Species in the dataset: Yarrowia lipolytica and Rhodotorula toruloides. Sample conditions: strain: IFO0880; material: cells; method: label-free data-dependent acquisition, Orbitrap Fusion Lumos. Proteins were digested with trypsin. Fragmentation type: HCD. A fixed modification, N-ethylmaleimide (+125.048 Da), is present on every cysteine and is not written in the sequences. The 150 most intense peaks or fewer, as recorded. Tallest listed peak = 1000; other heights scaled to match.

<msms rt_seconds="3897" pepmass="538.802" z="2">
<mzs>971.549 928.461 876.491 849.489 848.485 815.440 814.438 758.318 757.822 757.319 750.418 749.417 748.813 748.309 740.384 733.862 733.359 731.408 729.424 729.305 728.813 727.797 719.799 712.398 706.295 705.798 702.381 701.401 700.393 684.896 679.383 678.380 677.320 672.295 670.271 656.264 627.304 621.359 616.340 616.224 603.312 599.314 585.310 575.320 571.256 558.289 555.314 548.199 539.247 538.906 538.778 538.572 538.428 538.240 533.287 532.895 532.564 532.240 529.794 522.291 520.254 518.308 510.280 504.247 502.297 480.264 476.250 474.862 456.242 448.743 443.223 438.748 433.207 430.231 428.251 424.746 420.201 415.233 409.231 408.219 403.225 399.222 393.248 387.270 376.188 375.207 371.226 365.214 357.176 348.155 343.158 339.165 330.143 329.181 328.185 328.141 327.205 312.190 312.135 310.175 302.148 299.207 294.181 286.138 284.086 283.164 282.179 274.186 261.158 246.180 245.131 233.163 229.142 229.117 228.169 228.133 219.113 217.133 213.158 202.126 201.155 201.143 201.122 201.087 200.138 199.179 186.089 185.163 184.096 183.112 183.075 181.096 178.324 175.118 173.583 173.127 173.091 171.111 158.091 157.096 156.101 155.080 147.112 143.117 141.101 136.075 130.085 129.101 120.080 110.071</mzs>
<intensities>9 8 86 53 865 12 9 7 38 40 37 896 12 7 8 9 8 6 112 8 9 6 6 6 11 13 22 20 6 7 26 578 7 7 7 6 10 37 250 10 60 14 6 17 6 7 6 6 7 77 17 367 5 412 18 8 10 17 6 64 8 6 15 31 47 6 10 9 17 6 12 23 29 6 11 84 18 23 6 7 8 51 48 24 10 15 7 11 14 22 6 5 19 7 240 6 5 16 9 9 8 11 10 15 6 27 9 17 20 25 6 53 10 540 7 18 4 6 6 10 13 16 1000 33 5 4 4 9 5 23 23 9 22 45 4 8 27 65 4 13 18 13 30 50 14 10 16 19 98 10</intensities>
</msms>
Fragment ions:
- 147.11: y1
- 246.18: y2
- 393.25: y3
- 522.29: y4
- 621.36: y5
- 678.38: y6
- 749.42: y7
- 848.49: y8
- 424.75: y8++
- 229.12: b2
- 328.19: b3
- 399.22: b4
- 456.24: b5
- 555.31: b6
- 129.10: y1-H2O
- 130.09: y1-NH3
- 228.17: y2-H2O
- 731.41: y7-H2O
- 310.18: b3-H2O
- 201.12: a2
- 371.23: a4
- 428.25: a5
- 529.79: precursor-H2O++
- 143.12: int(VA-CO)
- 157.10: int(GV)
- 171.11: int(VA)
- 185.16: int(IV-CO)
- 213.16: int(IV)
- 228.13: int(VAG)
- 286.14: int(GVE)
- 357.18: int(AGVE)
- 376.19: int(VEF)
- 433.21: int(GVEF)
- 120.08: immonium F
- 202.13: a2 iso1
- 679.38: y6 iso1
- 750.42: y7 iso1
- 849.49: y8 iso1
Assignment: DIVAGVEFVK
Estimated confidence: almost certain, 99%
Other candidates: none
Mods: none; Elemental formula: C50H81N11O15; Theoretical neutral mass: 1075.5914 Da; Matched intensity: 65%; Backbone bonds with an ion: 8 of 9; Precursor neutral mass: 1075.589 Da; Residues the ladder does not order: D1-I2
Probable second peptide in the scan: EAFINDLVR, 2+, precursor 538.79. Ions: y1 175.12, b2 201.09, y2 274.19, b3 348.16, y3 387.27, y4 502.30, y5 616.34, y6 729.42, y7 876.49